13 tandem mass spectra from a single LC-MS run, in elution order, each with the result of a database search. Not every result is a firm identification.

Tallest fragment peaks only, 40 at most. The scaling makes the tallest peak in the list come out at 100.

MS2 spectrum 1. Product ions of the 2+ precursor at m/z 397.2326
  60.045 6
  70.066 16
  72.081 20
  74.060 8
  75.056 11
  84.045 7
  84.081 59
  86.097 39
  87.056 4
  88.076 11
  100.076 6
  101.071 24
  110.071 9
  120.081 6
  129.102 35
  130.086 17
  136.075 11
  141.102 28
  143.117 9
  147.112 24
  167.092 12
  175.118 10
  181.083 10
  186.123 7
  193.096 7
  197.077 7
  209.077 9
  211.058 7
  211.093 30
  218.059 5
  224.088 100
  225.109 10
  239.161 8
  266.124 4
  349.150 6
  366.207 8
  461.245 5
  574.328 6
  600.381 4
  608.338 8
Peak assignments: no assignments
Peptide candidates: none found
Precursor neutral mass: 792.451 Da

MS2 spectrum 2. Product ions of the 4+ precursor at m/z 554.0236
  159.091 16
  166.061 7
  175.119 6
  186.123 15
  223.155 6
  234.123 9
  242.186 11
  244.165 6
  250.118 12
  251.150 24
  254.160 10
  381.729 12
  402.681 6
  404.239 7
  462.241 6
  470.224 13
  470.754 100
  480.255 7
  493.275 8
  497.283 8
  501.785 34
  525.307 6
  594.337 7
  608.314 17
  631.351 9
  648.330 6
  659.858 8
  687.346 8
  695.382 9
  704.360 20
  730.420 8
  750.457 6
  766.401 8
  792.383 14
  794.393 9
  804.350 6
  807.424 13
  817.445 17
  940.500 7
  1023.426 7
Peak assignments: 687.346 y5, 940.500 y7 +PR, 470.754 y7++, 251.150 b2 +LH, 804.350 b7, 402.681 b7++, 462.241 y7-NH3++, 648.330 y11-NH3++, 223.155 a2, 470.224 PTGVD internal, 480.255 PRPE internal, 608.314 PRPEQ internal, 794.393 PRPEQW internal, 159.091 imm(W)
Peptide candidates:
* LHAC(cam)AHNPTGVDPRPEQWK - 0.60
Precursor neutral mass: 2212.065 Da

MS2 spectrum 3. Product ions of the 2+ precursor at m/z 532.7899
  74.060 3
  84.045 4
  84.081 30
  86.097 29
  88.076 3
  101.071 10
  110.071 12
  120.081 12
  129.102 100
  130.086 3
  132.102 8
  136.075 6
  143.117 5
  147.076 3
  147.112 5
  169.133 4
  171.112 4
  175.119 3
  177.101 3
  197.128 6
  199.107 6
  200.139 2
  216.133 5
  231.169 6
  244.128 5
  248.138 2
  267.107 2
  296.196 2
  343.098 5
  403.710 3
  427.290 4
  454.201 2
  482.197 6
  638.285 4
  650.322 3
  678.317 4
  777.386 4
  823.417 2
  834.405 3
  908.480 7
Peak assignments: 175.119 y1 +R, 216.133 b2 +KS, 777.386 b6, 199.107 b2-NH3, 84.081 imm(K-NH3), 86.097 imm(L/I), 120.081 imm(F)
Peptide candidates:
* KSFLE(cam)DIR - 0.20
* KSFLED(cam)IR - 0.15
Precursor neutral mass: 1063.565 Da

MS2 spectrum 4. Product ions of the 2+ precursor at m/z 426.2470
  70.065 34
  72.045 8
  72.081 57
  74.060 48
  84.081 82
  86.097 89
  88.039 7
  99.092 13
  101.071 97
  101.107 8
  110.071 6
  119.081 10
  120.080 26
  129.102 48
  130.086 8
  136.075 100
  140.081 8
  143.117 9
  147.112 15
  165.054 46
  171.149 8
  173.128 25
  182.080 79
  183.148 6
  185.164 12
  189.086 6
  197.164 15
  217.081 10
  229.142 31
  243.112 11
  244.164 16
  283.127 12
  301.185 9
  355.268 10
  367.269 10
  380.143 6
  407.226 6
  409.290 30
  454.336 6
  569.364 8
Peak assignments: 182.080 y1 +Y, 283.127 y2 +T, 355.268 b3 +KII, 454.336 b4 +V, 569.364 b5 +D, 380.143 y3-H2O, 101.107 a1, 72.081 imm(V), 74.060 imm(T), 84.081 imm(K-NH3), 86.097 imm(L/I), 88.039 imm(D), 136.075 imm(Y)
Peptide candidates:
* KIIVDTY - 0.70
Precursor neutral mass: 850.479 Da

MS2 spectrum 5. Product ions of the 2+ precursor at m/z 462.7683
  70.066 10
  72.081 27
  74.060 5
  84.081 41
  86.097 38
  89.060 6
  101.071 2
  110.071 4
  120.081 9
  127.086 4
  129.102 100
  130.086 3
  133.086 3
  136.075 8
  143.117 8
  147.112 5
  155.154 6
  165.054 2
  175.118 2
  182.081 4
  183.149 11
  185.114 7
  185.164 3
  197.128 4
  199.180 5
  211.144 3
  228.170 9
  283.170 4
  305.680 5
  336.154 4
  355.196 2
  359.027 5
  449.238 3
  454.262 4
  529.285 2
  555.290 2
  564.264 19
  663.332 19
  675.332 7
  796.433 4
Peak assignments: 147.112 y1 +K, 555.290 y5, 796.433 y8 +GAI, 129.102 y1-H2O, 130.086 y1-NH3, 454.262 p-NH3++, 84.081 imm(K-NH3), 86.097 imm(L/I), 120.081 imm(F)
Peptide candidates:
* KGAIFGGFK - 0.60
Precursor neutral mass: 923.522 Da

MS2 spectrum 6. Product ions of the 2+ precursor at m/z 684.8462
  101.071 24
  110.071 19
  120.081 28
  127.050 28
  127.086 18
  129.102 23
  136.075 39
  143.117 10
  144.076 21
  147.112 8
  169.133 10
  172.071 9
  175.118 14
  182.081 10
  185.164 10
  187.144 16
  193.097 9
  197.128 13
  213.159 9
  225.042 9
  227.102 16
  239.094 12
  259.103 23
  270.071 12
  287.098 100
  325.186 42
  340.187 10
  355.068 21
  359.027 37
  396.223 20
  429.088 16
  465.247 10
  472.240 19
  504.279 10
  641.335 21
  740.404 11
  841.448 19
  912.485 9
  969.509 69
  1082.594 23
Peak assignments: 175.118 y1 +R, 504.279 y4 +ELS, 641.335 y5 +H, 740.404 y6 +V, 841.448 y7 +T, 912.485 y8 +A, 969.509 y9 +G, 1082.594 y10 +I, 172.071 b1 +(cam)-N, 287.098 b2 +D, 270.071 b2-NH3, 144.076 a1, 259.103 a2, 110.071 imm(H)
Peptide candidates:
* (cam)-NDIGATVHELSR - 0.80
Precursor neutral mass: 1367.678 Da

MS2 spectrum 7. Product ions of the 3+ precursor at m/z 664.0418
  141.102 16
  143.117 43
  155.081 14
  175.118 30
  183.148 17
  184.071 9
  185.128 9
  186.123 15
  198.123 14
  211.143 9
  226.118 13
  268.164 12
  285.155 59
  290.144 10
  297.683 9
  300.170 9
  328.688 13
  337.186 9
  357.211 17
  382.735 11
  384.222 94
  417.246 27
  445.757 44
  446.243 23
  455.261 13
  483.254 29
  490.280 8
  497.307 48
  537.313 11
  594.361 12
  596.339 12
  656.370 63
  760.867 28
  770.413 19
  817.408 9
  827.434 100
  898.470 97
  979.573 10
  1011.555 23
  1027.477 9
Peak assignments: 175.118 y1 +R, 290.144 y2 +D, 656.370 y6, 328.688 y6++, 770.413 y7 +N, 827.434 y8 +G, 898.470 y9 +A, 1011.555 y10 +I, 285.155 b2 +(cam)-IN, 384.222 b3 +V, 497.307 b4 +L, 594.361 b5 +P, 143.117 a1, 183.148 LP-CO internal, 185.128 AI internal, 211.143 LP internal, 268.164 PLG internal, 483.254 PLGSGA internal
Peptide candidates:
* (cam)-INVLPLGSGAIAGNPLGVDR - 0.75
Precursor neutral mass: 1989.104 Da

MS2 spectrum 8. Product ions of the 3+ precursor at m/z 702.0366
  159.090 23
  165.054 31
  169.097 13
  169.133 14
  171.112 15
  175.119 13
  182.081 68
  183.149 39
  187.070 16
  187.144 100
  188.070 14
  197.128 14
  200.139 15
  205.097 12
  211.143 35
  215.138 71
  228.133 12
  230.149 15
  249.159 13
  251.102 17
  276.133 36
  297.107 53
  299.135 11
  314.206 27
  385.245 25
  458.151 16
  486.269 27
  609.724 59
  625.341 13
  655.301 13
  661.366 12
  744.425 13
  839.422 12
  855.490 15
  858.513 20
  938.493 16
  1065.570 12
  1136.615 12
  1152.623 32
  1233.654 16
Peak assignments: 182.081 y1 +Y, 297.107 y2 +D, 215.138 b2 +TI, 314.206 b3 +V, 385.245 b4 +A, 855.490 b8, 1152.623 b11 +PEA, 625.341 b12++ +P, 197.128 b2-H2O, 187.144 a2, 169.097 AP internal, 171.112 VA internal, 183.149 PI-CO internal, 187.070 AD internal, 200.139 IN-CO internal, 211.143 PI internal, 228.133 IN internal, 276.133 FQ internal, 486.269 PIFQ internal
Peptide candidates:
* TIVAINKDPEAPIFQVADY - 0.90
Mods: none
Error: -0.4 ppm
Precursor neutral mass: 2103.088 Da

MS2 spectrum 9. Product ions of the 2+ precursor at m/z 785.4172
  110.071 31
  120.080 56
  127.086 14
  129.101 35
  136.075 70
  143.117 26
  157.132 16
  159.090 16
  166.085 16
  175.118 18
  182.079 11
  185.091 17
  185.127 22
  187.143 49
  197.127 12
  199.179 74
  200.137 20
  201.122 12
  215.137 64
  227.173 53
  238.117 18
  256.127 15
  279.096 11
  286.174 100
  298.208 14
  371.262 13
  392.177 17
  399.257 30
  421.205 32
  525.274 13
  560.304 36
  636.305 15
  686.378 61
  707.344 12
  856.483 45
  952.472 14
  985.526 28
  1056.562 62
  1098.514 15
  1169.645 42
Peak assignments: 525.274 y6, 952.472 y10, 227.173 b2 +LL, 199.179 a2, 110.071 imm(H), 136.075 imm(Y)
Peptide candidates:
* LLYDLADQLHAAVGA - 0.50
Precursor neutral mass: 1568.820 Da

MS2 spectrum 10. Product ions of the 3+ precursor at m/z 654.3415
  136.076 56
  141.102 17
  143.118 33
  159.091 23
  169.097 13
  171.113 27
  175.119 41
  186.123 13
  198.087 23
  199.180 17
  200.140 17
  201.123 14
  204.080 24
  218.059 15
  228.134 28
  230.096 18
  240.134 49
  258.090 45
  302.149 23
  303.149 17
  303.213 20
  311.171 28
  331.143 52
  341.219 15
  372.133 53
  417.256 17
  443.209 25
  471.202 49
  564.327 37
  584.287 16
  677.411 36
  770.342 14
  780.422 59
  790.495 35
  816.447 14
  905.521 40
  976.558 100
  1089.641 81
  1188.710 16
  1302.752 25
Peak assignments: 175.119 y1 +R, 303.213 y2 +K, 417.256 y3 +N, 564.327 y4 +F, 677.411 y5 +L, 790.495 y6 +I, 905.521 y7 +D, 976.558 y8 +A, 1089.641 y9 +I, 1188.710 y10 +V, 1302.752 y11 +N, 780.422 y13++ +PC(cam), 171.113 b2 +IG, 331.143 b3 +C(cam), 143.118 a2, 303.149 a3, 141.102 AP-CO internal, 169.097 AP internal, 218.059 GC(cam) internal, 230.096 PC(cam)-CO internal, 258.090 PC(cam) internal, 372.133 PC(cam)N internal, 471.202 PC(cam)NV internal, 584.287 PC(cam)NVI internal
Peptide candidates:
* IGC(cam)APC(cam)NVIADILFNKR - 0.99
Mods: carbamidomethylation on C3 and carbamidomethylation on C6
Error: +0.2 ppm
Precursor neutral mass: 1960.003 Da

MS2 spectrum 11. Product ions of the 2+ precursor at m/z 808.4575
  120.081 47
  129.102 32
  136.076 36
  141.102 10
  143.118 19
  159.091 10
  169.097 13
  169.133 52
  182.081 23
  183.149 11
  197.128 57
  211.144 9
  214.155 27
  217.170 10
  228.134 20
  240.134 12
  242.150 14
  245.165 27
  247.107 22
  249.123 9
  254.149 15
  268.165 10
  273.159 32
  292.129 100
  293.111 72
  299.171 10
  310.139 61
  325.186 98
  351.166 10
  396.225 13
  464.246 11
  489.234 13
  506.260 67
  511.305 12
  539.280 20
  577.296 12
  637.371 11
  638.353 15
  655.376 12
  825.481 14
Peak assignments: 182.081 y1 +Y, 310.139 y2 +Q, 506.260 y4 +PV, 577.296 y5 +A, 242.150 b2 +QL, 299.171 b3 +G, 655.376 b7, 825.481 b9 +LG, 292.129 y2-H2O, 293.111 y2-NH3, 489.234 y4-NH3, 539.280 b6-NH3, 637.371 b7-H2O, 638.353 b7-NH3, 214.155 a2, 268.165 APV internal, 325.186 PVQ internal, 396.225 APVQ internal, 136.076 imm(Y)
Peptide candidates:
* QLGSLGVLGITAPVQY - 0.99
Mods: none
Error: +1.4 ppm
Precursor neutral mass: 1614.900 Da

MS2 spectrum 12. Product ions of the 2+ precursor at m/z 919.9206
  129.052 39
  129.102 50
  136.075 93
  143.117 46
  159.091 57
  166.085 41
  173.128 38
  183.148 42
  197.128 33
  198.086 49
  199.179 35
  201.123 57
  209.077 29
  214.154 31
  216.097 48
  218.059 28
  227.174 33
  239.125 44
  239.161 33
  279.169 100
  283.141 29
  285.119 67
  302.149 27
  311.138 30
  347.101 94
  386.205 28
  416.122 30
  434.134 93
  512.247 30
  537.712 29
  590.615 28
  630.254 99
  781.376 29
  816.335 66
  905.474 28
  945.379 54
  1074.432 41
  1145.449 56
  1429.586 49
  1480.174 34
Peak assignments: 166.085 y1 +F, 279.169 y2 +L, 218.059 b2 +C(cam)G, 347.101 b3 +E, 434.134 b4 +S, 630.254 b6 +PV, 816.335 b7 +W, 945.379 b8 +E, 1074.432 b9 +E, 1145.449 b10 +A, 416.122 b4-H2O, 1429.586 b13-H2O, 173.128 SL-CO internal, 197.128 PV internal, 198.086 SQ-H2O internal, 199.179 LL-CO internal, 201.123 SL internal, 216.097 SQ internal, 227.174 LL internal, 512.247 PVWE internal, 159.091 imm(W)
Peptide candidates:
* C(cam)GESPVWEEASQSLLF - 0.99
Mods: carbamidomethylation on C1
Error: +4.0 ppm
Precursor neutral mass: 1837.827 Da

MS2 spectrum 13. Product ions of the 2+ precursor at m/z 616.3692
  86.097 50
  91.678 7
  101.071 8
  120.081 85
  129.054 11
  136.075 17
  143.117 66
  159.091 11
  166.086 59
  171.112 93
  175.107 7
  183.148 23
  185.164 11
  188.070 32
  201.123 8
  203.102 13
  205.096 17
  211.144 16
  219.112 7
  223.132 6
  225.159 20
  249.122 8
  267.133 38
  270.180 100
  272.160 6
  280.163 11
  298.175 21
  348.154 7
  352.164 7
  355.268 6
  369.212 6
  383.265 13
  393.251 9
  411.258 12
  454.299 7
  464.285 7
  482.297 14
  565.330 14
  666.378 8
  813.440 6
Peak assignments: 166.086 y1 +F, 267.133 y2 +T, 171.112 b2 +AV, 270.180 b3 +V, 383.265 b4 +L, 249.122 y2-H2O, 143.117 a2, 355.268 a4, 175.107 TT-CO internal, 183.148 LP-CO internal, 201.123 IS internal, 203.102 TT internal, 211.144 LP internal, 272.160 SLA internal, 280.163 PIS-H2O internal, 298.175 PIS internal, 411.258 LPIS internal, 482.297 PISLA internal, 86.097 imm(L/I), 120.081 imm(F)
Peptide candidates:
* AVVLPISLATTF - 0.75
Precursor neutral mass: 1230.724 Da

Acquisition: Digestion enzyme: trypsin. For these spectra the fragmentation method was HCD.